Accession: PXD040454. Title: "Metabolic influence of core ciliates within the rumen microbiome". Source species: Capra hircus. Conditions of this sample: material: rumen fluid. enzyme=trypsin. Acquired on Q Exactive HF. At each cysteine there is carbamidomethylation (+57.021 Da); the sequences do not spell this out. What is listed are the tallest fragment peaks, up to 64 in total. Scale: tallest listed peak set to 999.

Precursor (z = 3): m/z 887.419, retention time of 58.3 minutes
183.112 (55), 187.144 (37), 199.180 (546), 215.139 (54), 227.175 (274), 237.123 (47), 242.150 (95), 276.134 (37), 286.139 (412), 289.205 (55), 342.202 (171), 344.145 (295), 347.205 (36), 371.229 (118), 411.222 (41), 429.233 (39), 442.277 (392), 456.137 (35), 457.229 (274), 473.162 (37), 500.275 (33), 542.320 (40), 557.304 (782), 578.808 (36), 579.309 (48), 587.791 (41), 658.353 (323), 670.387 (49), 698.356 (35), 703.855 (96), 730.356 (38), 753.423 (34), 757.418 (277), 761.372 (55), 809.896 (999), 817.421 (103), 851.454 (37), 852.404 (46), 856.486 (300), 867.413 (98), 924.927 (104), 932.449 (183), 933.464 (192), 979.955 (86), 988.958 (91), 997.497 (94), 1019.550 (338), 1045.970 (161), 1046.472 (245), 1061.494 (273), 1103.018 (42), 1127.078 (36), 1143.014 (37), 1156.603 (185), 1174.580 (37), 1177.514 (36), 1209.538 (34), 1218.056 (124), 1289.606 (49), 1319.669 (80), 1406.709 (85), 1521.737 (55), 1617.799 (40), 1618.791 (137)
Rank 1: LLDDLNQDDPN[Deamidated]SYHYVVSEPLGR
Confidence: confident
Calculated monoisotopic mass: 2659.2402 Da | Matched intensity: 63%
Identified fragments:
183.112 55 ?
187.144 37 ?
199.180 546 a2
215.139 54 ?
227.175 274 b2
237.123 47 ?
242.150 95 ?
276.134 37 ?
286.139 412 ?
289.205 55 ?
342.202 171 b3
344.145 295 internal LDD
347.205 36 ?
371.229 118 ?
411.222 41 ?
429.233 39 a4
442.277 392 y4
456.137 35 ?
457.229 274 b4
473.162 37 internal NQDD
500.275 33 ?
542.320 40 ?
557.304 782 ?
578.808 36 y10^2+
579.309 48 y10^2+ isotope
587.791 41 ?
658.353 323 y6
670.387 49 ?
698.356 35 ?
703.855 96 y12^2+
730.356 38 ?
753.423 34 ?
757.418 277 y7
761.372 55 y13^2+
809.896 999 y14^2+
817.421 103 ?
851.454 37 ?
852.404 46 ?
856.486 300 y8
867.413 98 y15^2+
924.927 104 y16^2+
932.449 183 ?
933.464 192 ?
979.955 86 y17-H2O^2+
988.958 91 y17^2+
997.497 94 ?
1019.550 338 y9
1045.970 161 y18^2+
1046.472 245 y18^2+ isotope
1061.494 273 ?
1103.018 42 ?
1127.078 36 ?
1143.014 37 ?
1156.603 185 y10
1174.580 37 ?
1177.514 36 ?
1209.538 34 ?
1218.056 124 ?
1289.606 49 ?
1319.669 80 y11
1406.709 85 y12
1521.737 55 y13
1617.799 40 ?
1618.791 137 y14